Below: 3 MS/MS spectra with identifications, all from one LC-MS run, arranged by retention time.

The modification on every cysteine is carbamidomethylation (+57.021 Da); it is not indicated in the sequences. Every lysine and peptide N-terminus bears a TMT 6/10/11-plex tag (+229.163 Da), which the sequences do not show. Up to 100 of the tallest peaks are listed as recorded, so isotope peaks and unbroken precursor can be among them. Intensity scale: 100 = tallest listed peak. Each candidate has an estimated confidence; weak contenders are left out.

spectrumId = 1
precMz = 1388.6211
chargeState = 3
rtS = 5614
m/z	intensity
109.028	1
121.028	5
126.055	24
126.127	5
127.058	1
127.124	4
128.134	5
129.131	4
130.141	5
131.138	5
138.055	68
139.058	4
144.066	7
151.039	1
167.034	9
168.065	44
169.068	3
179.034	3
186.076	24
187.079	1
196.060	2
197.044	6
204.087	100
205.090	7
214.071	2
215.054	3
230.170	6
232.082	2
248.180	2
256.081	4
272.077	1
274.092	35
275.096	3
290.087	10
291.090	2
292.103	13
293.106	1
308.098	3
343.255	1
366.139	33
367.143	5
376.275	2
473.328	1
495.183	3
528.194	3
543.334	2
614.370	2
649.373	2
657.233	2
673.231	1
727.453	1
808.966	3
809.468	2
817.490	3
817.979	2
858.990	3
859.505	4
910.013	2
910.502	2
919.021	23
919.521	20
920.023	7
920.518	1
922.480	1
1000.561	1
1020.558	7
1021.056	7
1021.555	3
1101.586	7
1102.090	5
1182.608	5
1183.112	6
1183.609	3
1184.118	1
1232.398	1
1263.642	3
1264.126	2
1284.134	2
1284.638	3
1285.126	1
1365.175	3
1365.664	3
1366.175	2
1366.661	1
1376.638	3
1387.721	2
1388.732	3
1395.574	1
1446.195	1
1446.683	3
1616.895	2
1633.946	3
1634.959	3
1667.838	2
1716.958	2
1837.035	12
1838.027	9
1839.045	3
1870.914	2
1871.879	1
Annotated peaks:
376.28 y1 +K
343.26 b1 +L
543.33 b3 +AE
614.37 b4 +A
727.45 b5 +L
138.06 oxonium HexNAc fragment
144.07 oxonium HexNAc fragment
168.07 oxonium HexNAc-2H2O
186.08 oxonium HexNAc-H2O
204.09 oxonium HexNAc
274.09 oxonium NeuAc-H2O
292.10 oxonium NeuAc
366.14 oxonium HexHexNAc
528.19 oxonium Hex2HexNAc
657.23 oxonium HexHexNAcNeuAc
919.02 Y1++
1020.56 Y2++
1101.59 Y3++
1182.61 Y4++
1263.64 Y5++
1633.95 Y0
1837.04 Y1
230.17 intact tag
126.13 reporter
127.12 reporter
128.13 reporter
129.13 reporter
130.14 reporter
131.14 reporter
139.06 oxonium HexNAc fragment M+1
169.07 oxonium HexNAc-2H2O M+1
187.08 oxonium HexNAc-H2O M+1
205.09 oxonium HexNAc M+1
275.10 oxonium NeuAc-H2O M+1
293.11 oxonium NeuAc M+1
367.14 oxonium HexHexNAc M+1
919.52 Y1++ M+1
920.02 Y1++ M+2
920.52 Y1++ M+3
1021.06 Y2++ M+1
1021.56 Y2++ M+2
1102.09 Y3++ M+1
1183.11 Y4++ M+1
1183.61 Y4++ M+2
1184.12 Y4++ M+3
1634.96 Y0 M+1
1838.03 Y1 M+1
1839.05 Y1 M+2
Peptide candidates: {"LAEALTTSQNK with an N-glycan of about 2530 Da, composition not settled": "very likely"}

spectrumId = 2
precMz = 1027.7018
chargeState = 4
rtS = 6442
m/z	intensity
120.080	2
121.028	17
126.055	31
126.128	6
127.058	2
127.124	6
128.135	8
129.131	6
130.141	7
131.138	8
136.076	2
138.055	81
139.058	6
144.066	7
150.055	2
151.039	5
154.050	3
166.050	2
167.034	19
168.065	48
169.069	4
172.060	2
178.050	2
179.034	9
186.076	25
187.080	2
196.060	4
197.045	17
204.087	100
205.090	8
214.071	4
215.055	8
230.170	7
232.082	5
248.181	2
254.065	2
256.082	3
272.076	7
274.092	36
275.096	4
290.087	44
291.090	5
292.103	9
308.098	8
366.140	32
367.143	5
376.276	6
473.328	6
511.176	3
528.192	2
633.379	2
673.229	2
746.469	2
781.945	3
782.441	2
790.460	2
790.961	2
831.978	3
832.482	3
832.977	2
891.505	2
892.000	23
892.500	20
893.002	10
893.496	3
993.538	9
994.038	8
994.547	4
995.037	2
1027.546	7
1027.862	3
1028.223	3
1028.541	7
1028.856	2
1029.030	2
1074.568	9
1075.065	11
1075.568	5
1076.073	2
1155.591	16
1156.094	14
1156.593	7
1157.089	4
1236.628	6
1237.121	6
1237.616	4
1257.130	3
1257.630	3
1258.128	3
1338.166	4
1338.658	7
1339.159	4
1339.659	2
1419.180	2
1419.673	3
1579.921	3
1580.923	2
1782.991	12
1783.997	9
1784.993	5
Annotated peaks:
376.28 y1 +K
633.38 y3 +QE
746.47 y4 +I
138.06 oxonium HexNAc fragment
144.07 oxonium HexNAc fragment
168.07 oxonium HexNAc-2H2O
186.08 oxonium HexNAc-H2O
204.09 oxonium HexNAc
274.09 oxonium NeuAc-H2O
290.09 oxonium NeuGc-H2O
292.10 oxonium NeuAc
308.10 oxonium NeuGc
366.14 oxonium HexHexNAc
528.19 oxonium Hex2HexNAc
790.46 Y0++
892.00 Y1++
993.54 Y2++
1074.57 Y3++
1155.59 Y4++
1236.63 Y5++
1579.92 Y0
1782.99 Y1
120.08 imm(F)
230.17 intact tag
126.13 reporter
127.12 reporter
128.14 reporter
129.13 reporter
130.14 reporter
131.14 reporter
139.06 oxonium HexNAc fragment M+1
169.07 oxonium HexNAc-2H2O M+1
187.08 oxonium HexNAc-H2O M+1
205.09 oxonium HexNAc M+1
275.10 oxonium NeuAc-H2O M+1
291.09 oxonium NeuGc-H2O M+1
367.14 oxonium HexHexNAc M+1
790.96 Y0++ M+1
892.50 Y1++ M+1
893.00 Y1++ M+2
893.50 Y1++ M+3
994.04 Y2++ M+1
994.55 Y2++ M+2
1075.07 Y3++ M+1
1075.57 Y3++ M+2
1076.07 Y3++ M+3
1156.09 Y4++ M+1
1156.59 Y4++ M+2
1157.09 Y4++ M+3
1237.12 Y5++ M+1
1237.62 Y5++ M+2
1580.92 Y0 M+1
1784.00 Y1 M+1
1784.99 Y1 M+2
Peptide candidates: {"FN[Glycan:HexNAc4Hex5NeuAc1NeuGc2]LTEIQEK": "very likely"}

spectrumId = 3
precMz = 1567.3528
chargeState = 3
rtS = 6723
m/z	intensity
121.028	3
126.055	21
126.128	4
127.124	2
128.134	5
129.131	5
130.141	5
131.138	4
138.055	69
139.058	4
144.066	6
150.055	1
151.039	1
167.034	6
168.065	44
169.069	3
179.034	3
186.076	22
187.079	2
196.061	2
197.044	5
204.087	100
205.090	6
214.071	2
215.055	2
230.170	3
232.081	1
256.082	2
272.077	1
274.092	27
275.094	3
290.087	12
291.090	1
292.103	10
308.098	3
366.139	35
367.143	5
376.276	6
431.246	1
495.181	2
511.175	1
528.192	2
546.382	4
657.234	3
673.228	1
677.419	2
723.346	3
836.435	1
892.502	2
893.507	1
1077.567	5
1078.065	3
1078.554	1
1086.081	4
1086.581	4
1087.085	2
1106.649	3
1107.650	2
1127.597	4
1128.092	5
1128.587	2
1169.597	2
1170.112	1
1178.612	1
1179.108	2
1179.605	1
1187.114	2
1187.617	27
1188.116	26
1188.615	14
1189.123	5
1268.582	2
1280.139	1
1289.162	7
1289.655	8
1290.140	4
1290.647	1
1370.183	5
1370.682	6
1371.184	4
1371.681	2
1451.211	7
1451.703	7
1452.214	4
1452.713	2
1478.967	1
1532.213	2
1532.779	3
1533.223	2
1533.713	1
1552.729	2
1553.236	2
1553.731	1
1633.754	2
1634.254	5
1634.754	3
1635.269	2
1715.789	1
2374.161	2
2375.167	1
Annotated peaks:
376.28 y1 +K
546.38 y3 +GI
677.42 y4 +M
892.50 y6 +SQ
1106.65 y8 +TL
431.25 b2 +SN
723.35 b4 +YE
836.44 b5 +L
138.06 oxonium HexNAc fragment
144.07 oxonium HexNAc fragment
168.07 oxonium HexNAc-2H2O
186.08 oxonium HexNAc-H2O
204.09 oxonium HexNAc
274.09 oxonium NeuAc-H2O
292.10 oxonium NeuAc
366.14 oxonium HexHexNAc
528.19 oxonium Hex2HexNAc
657.23 oxonium HexHexNAcNeuAc
1086.08 Y0++
1187.62 Y1++
1289.16 Y2++
1370.18 Y3++
1451.21 Y4++
1532.21 Y5++
230.17 intact tag
126.13 reporter
127.12 reporter
128.13 reporter
129.13 reporter
130.14 reporter
131.14 reporter
139.06 oxonium HexNAc fragment M+1
169.07 oxonium HexNAc-2H2O M+1
187.08 oxonium HexNAc-H2O M+1
205.09 oxonium HexNAc M+1
275.09 oxonium NeuAc-H2O M+1
367.14 oxonium HexHexNAc M+1
893.51 y6 M+1
1086.58 Y0++ M+1
1087.09 Y0++ M+2
1107.65 y8 M+1
1188.12 Y1++ M+1
1188.62 Y1++ M+2
1189.12 Y1++ M+3
1289.66 Y2++ M+1
1370.68 Y3++ M+1
1371.18 Y3++ M+2
1371.68 Y3++ M+3
1451.70 Y4++ M+1
1452.21 Y4++ M+2
1452.71 Y4++ M+3
Peptide candidates: {"SNYELNDTLSQMGIK with an N-glycan of about 2529 Da, composition not settled": "very likely"}

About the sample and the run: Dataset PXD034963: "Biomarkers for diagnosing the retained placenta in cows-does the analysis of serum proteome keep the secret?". The sample originates from Bos taurus. Sample conditions: material: serum; time: 12-24 h after calving; mixed groups: retained placenta and physiologic puerperium samples plus pooled internal standard. Digestion protease: trypsin. Tandem mass spectra were obtained on Q Exactive.